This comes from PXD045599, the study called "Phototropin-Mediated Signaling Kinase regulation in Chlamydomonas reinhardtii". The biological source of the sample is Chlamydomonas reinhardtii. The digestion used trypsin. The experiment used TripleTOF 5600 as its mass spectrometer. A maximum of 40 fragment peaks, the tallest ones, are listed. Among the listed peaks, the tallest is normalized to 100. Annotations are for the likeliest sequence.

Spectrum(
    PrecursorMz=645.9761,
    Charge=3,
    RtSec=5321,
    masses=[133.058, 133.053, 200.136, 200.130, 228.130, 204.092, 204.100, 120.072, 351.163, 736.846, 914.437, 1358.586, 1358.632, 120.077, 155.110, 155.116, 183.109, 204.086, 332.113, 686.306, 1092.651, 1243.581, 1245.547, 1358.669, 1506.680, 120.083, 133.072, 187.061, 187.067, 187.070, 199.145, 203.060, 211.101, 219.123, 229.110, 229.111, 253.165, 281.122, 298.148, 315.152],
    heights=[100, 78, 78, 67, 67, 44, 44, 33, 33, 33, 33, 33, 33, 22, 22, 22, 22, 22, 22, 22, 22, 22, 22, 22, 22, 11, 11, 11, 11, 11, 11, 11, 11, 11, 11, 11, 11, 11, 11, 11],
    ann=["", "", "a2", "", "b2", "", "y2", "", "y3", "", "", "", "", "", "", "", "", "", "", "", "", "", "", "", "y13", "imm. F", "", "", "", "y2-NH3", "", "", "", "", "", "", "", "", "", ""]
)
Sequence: NLSDEVDDDALRELFAN - 80% / other - 20%
Observed mass: 1934.906 Da